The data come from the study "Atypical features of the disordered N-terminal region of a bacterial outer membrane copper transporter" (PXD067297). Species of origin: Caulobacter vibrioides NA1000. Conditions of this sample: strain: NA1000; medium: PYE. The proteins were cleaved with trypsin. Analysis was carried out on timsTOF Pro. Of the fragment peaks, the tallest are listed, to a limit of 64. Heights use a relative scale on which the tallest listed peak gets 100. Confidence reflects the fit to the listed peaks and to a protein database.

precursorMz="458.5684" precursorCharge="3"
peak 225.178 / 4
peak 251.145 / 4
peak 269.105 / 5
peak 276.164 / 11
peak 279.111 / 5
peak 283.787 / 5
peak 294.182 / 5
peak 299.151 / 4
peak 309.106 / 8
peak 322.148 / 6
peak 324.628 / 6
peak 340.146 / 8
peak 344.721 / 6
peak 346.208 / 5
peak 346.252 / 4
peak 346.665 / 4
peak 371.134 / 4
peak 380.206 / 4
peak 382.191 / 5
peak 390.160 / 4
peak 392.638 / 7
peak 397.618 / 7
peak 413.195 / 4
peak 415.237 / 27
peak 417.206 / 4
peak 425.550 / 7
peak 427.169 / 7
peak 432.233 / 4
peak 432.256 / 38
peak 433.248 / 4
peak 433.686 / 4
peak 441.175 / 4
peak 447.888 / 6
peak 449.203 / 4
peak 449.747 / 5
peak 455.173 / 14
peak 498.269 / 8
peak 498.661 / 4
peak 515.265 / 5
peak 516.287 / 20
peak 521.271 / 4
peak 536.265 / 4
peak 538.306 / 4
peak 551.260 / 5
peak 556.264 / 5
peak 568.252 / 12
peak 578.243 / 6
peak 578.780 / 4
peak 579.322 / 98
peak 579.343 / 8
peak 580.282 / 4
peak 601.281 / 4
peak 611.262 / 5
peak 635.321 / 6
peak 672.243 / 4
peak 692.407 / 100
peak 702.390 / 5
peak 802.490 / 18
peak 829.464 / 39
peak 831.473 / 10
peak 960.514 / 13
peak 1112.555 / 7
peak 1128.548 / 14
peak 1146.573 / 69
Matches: {"NIDAMHLFGVTR": "99%"}
Chemical formula: C60H96N18O17S; Precursor mass error: -6.4 ppm; Bonds covered: 7 of 11; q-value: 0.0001
Fragment annotation: [(276.164, "y2 +TR"), (432.256, "y4 +GV"), (579.322, "y5 +F"), (692.407, "y6 +L"), (829.464, "y7 +H"), (415.237, "y7++"), (960.514, "y8 +M"), (1146.573, "y10 +DA"), (1128.548, "y10-H2O"), (269.105, "int MH"), (340.146, "int AMH"), (382.191, "int MHL"), (455.173, "int DAMH")]